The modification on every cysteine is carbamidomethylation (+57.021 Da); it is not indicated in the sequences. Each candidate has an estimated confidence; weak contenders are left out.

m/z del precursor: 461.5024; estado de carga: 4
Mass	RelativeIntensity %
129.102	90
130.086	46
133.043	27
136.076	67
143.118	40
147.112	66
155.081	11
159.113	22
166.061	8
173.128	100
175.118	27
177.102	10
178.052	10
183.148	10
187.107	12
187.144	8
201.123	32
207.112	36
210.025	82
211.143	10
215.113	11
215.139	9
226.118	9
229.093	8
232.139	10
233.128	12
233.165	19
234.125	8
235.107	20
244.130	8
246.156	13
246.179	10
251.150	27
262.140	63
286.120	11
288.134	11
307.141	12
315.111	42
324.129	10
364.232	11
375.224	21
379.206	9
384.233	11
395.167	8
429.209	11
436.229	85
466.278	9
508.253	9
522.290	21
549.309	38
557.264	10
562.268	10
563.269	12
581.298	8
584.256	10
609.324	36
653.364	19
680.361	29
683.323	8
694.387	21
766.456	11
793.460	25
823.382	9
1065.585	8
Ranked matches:
  LNRLPAAGVGDMVMATVK | very likely
Elemental formula: C79H139N23O23S2
Error: -2.7 ppm
Bonds covered: 5 of 17
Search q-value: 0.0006
Neutral mass: 1841.980 Da
Order not shown by the fragments: L1-R3, L4-G8, V9-V13, M14-T16
Peak identities: y1 +K 147.112 | y2 +V 246.179 | y5 +MAT 549.309 | b3 +LNR 384.233 | b8 793.460 | y1-H2O 129.102 | y1-NH3 130.086 | y4-NH3++ 201.123 | b10-H2O++ 466.278
Further peaks fit a co-eluting peptide: SLNNQFASFIDK (3+), giving y2 262.140 | y3 375.224 | b4 429.209 | y4 522.290 | b5 557.264 | y5 609.324 | y6 680.361

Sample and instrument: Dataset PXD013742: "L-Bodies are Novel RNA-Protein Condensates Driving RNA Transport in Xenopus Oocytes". The analysed material came from Xenopus laevis. The study isolates L-bodies, RNA-protein condensates involved in RNA localization in Xenopus oocytes, and characterizes their proteome. Cross-linked stage II oocyte lysate was separated by size-exclusion chromatography, and void-volume fraction pools were immunoprecipitated with antibodies against an hnRNP protein or Staufen, or with control IgG, for LC-MS/MS. Sample conditions: material: oocyte lysate, cross-linked, size-exclusion void-volume fractions; time: stage II oocyte. Cleaved with trypsin. The measurements were made on Q Exactive.